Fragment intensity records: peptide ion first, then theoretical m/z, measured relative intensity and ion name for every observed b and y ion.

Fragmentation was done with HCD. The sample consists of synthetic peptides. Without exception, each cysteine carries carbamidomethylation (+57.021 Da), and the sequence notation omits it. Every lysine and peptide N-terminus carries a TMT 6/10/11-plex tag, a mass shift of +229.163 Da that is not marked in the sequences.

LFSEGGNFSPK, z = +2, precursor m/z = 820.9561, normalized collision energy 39
(343.254,629) [b1]|(376.276,250) [y1]
(473.328,999) [y2]|(490.323,260) [b2]
(560.361,210) [y3]|(577.355,140) [b3]
(706.397,150) [b4]|(707.429,90) [y4]
(763.419,50) [b5]|(821.472,340) [y5]
(878.493,30) [y6]|(934.483,160) [b7]
(935.515,130) [y7]|(1064.557,30) [y8]
(1081.552,70) [b8]|(1151.589,60) [y9]
(1168.584,80) [b9]|(1298.658,50) [y10]

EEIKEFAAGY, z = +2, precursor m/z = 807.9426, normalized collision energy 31
(182.081,30) [y1]|(239.103,40) [y2]
(310.140,20) [y3]|(359.213,130) [b1]
(488.255,200) [b2]|(544.324,410) [b5++]
(601.339,90) [b3]|(617.858,579) [b6++]
(653.376,999) [b7++]|(688.895,849) [b8++]
(717.406,460) [b9++]|(958.597,30) [b4]
(1014.546,80) [y7]|(1087.640,40) [b5]
(1127.630,70) [y8]|(1234.708,20) [b6]
(1256.672,70) [y9]|(1305.745,20) [b7]

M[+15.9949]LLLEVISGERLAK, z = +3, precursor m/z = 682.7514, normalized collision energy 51
(358.753,190) [y4++]|(376.276,999) [y1]
(447.313,909) [y2]|(451.785,110) [y6++]
(490.290,320) [b2]|(551.843,110) [y8++]
(560.397,619) [y3]|(601.377,170) [y9++]
(603.374,290) [b3]|(722.440,80) [y11++]
(845.500,170) [b5]|(902.562,70) [y6]
(989.594,180) [y7]|(1102.678,150) [y8]
(1201.747,100) [y9]